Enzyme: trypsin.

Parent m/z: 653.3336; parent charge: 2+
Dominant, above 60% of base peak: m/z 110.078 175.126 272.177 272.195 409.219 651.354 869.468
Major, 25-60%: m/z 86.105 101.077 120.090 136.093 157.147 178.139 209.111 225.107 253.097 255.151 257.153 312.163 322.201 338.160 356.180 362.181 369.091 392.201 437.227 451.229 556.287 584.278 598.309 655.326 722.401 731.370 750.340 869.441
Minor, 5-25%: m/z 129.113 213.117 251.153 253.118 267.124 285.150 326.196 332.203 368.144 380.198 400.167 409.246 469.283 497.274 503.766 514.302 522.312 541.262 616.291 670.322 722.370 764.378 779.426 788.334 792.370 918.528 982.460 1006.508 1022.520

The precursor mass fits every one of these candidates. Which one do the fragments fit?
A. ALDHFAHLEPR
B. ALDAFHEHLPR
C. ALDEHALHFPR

Result: A, ALDHFAHLEPR. b and y ions matched: 10 for A, 6 for B and 3 for C.

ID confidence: very high, 99%
Marked peaks: y2 at 272.177 | y4 at 514.302 | y5 at 651.354 | y6 at 722.401 | y7 at 869.468 | y8 at 1006.508 | y8^2 at 503.766 | b5 at 584.278 | b6 at 655.326 | b7 at 792.370 | y4-17 at 497.274 | a5 at 556.287 | int. AHLE at 451.229 | imm R at 129.113